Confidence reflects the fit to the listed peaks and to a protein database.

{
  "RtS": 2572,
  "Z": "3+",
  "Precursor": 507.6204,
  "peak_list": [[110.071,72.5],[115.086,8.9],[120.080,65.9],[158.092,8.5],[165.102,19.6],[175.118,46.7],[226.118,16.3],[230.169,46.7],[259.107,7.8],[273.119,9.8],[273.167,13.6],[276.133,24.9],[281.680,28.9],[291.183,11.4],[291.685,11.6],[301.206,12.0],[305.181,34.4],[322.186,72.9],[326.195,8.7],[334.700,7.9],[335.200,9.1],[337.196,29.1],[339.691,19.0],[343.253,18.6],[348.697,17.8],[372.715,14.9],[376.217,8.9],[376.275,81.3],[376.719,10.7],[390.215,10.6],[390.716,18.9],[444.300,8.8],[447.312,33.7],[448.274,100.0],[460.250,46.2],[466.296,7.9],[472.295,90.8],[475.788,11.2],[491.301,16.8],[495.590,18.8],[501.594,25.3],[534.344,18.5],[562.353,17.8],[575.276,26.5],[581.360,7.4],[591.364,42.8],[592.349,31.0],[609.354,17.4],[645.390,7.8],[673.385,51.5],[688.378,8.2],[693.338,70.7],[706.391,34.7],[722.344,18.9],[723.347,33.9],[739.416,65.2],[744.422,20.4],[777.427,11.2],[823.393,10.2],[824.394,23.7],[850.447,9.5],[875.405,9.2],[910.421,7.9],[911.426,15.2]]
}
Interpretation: (+229.16)-AFPQAAN(+0.98)GSAK(+229.16)
Assignment confidence: 99%
Monoisotopic mass: 1519.8400 Da | Intensity explained: 32% | Protein's organism: Felis catus | Neutral mass: 1519.839 Da | Stretches of unproven order: P3-Q4
Assigned peaks: 448.274 b2; 376.275 y1; 120.080 imm F; 673.385 b4; 230.169 whole tag; 591.364 y4; 706.391 y5; 447.312 y2; 744.422 b5; 534.344 y3; 301.206 b1; 777.427 y6; 688.378 y5-H2O; 645.390 a4

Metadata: Sampled organism(s): Felis catus. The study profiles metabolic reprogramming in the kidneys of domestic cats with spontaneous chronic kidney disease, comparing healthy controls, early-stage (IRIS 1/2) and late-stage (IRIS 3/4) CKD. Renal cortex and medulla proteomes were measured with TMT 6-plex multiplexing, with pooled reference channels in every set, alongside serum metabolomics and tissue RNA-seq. Digestion enzyme: trypsin. Acquisition was done on Orbitrap Fusion Lumos.